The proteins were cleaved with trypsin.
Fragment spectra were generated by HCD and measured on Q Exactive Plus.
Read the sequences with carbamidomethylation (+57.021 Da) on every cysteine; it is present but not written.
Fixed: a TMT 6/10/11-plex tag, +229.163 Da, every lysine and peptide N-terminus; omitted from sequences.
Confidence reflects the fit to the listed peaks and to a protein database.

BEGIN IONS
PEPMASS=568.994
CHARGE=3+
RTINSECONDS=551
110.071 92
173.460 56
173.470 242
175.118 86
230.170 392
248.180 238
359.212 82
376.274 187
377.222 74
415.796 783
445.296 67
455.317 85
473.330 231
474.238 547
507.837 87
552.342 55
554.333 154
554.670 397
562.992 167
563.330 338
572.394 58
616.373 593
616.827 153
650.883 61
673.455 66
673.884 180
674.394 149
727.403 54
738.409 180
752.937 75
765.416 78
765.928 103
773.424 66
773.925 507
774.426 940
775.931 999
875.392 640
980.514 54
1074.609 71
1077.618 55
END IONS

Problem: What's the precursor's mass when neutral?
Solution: Computed: 1703.960 Da. Method: (m/z − 1.00728) × 3.

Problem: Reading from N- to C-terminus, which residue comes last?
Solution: The residue is lysine (K).

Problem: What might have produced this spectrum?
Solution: {"EN[+0.9840]GASADKPK": "99%"}

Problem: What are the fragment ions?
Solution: intact tag (230.170) | b1 (359.212) | y1 (376.274) | y3^2 (415.796) | y2-H2O (455.317) | y2 (473.330) | b2 (474.238) | y6^2 (552.342) | parent-H2O^3 (562.992) | parent-H2O^3 M+1 (563.330) | y8^2 (616.373) | b8^2 (616.827) | y9^2 (673.884) | b7 (875.392)

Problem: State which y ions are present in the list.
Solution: y1, y2, y3, y6, y8 and y9.

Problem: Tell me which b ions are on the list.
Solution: b1, b2, b7 and b8.

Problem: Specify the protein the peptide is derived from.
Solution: Uncharacterized protein (CTHT_0039320, G0S3Y5, Chaetomium thermophilum), residues 300 to 309.

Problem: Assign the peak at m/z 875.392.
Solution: That peak, m/z 875.392, is b7: the first 7 residues (ENGASAD), charge 1+.